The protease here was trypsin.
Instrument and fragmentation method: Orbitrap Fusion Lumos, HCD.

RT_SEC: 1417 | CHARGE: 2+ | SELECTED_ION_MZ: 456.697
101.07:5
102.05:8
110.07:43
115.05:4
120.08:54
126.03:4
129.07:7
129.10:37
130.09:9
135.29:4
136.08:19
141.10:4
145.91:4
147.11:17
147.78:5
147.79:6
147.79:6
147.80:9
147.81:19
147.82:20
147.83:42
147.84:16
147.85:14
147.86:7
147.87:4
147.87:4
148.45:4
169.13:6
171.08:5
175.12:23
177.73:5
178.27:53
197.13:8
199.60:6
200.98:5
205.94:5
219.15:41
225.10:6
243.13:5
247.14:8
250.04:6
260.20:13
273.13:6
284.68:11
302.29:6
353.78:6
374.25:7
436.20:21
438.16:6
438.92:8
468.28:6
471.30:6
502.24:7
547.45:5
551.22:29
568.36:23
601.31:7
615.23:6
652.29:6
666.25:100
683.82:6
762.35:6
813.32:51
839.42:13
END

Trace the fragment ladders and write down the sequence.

Neutral mass 911.379 Da (precursor m/z 456.697, 2+).

y series (read from the C-terminus; start 19.018, water plus a proton):
y1 175.12: +156.10 = R
y3 436.20: +261.08 = a gap, perhaps C(+57.02) + T, or M(+15.99) + N
y4 551.22: +115.02 = D
y5 666.25: +115.03 = D
y6 813.32: +147.07 = F
How far from the last y ion to MH+? 99.07 = V

The steps fix VFDD{261.08}R, where a mass stands for residues that they leave open.

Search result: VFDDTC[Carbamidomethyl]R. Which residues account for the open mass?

TC[Carbamidomethyl] accounts for the 261.08 gap (calc. 261.078).
Its calculated mass is 911.381 Da, and the precursor gives 911.379.

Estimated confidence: probable, 95%
Annotated peaks: 120.08 immonium F | 175.12 y1 | 219.15 a2 | 247.14 b2 | 436.20 y3 | 551.22 y4 | 666.25 y5 | 813.32 y6